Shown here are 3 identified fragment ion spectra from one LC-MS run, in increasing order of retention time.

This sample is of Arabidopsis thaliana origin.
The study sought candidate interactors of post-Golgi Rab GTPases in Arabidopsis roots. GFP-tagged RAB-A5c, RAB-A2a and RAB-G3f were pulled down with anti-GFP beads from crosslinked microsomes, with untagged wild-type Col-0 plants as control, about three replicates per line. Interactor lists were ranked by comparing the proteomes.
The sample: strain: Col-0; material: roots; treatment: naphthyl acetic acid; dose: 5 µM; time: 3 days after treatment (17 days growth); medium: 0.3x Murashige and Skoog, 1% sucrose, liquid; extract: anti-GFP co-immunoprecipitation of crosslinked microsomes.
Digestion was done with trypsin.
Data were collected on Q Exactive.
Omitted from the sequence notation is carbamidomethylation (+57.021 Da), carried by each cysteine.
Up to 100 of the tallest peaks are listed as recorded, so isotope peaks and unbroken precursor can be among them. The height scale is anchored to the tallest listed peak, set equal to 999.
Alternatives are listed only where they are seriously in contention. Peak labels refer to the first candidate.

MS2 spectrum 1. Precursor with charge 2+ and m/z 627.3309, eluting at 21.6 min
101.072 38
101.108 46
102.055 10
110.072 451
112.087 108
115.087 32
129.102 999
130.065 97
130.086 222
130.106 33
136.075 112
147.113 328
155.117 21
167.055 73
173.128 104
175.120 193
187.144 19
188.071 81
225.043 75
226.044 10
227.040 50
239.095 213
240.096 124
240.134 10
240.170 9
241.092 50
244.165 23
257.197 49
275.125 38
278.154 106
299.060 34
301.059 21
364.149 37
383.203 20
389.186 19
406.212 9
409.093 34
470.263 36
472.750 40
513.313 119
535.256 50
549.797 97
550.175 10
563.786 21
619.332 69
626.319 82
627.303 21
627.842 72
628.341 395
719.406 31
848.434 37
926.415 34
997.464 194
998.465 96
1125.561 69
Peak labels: 147.113: y1+ +K, 278.154: y2+ +M, 406.212: y3+ +Q, 535.256: y4+ +E, 997.464: y8+, 1125.561: y9+ +K, 257.197: b2+ +KK, 719.406: b6+, 129.102: y1-H2O+, 130.086: y1-NH3+, 389.186: y3-NH3+, 240.170: b2-NH3+, 101.108: a1+, 364.149: int. AEY, 101.072: immonium Q, 102.055: immonium E, 136.075: immonium Y, 130.106: y1-H2O+ isotope, 998.465: y8+ isotope
Call: KKAEYVEQMK (99%)
PTMs: none | Precursor mass error: -1.0 ppm | Bonds covered: 6 of 9 | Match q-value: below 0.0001

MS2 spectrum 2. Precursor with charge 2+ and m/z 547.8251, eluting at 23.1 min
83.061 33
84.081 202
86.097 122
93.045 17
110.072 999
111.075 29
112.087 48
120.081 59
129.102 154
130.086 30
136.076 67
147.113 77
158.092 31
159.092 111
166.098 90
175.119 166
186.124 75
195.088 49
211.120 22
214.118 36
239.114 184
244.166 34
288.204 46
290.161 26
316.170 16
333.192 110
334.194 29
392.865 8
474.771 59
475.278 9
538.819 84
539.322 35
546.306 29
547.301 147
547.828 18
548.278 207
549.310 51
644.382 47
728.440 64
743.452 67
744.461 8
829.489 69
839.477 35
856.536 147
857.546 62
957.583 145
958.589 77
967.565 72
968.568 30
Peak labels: 147.113: y1+ +K, 644.382: y5+, 743.452: y6+ +V, 856.536: y7+ +L, 957.583: y8+ +T, 239.114: b2+ +HT, 474.771: b8++, 129.102: y1-H2O+, 130.086: y1-NH3+, 211.120: a2+, 538.819: p-H2O++, 547.828: p++, 186.124: int. VN-CO, 214.118: int. VN, 84.081: immonium K-NH3, 86.097: immonium L/I, 110.072: immonium H, 112.087: immonium R-NH3, 111.075: immonium H isotope, 539.322: p-H2O++ isotope, 744.461: y6+ isotope, 857.546: y7+ isotope, 958.589: y8+ isotope
Call: HTLVNNLRK (99%)
PTMs: none | Precursor mass error: +0.0 ppm | Bonds covered: 5 of 8 | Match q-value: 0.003

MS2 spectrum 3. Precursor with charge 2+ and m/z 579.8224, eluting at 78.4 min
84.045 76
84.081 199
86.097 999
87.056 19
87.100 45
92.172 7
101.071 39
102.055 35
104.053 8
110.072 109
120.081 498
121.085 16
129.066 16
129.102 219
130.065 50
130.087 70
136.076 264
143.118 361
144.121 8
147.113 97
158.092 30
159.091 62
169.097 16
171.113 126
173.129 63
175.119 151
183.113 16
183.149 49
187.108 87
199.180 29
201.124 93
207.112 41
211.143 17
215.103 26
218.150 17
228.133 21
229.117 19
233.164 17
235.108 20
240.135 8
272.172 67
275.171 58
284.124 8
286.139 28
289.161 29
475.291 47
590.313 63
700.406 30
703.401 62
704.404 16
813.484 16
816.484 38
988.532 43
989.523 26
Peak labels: 147.113: y1+ +K, 218.150: y2+ +A, 275.171: y3+ +G, 475.291: y5+ +SL, 590.313: y6+ +D, 703.401: y7+ +L, 816.484: y8+ +L, 988.532: y10+ +GD, 171.113: b2+ +GL, 228.133: b3+ +G, 129.102: y1-H2O+, 130.087: y1-NH3+, 201.124: y2-NH3+, 143.118: a2+, 101.071: int. GA-CO, 129.066: int. GA, 229.117: int. DL, 286.139: int. LGD, 84.081: immonium K-NH3, 86.097: immonium L/I, 87.100: immonium L/I isotope, 144.121: a2+ isotope, 704.404: y7+ isotope
Call: GLGDLLDSLGAK (99%)
PTMs: none | Precursor mass error: +0.9 ppm | Bonds covered: 9 of 11 | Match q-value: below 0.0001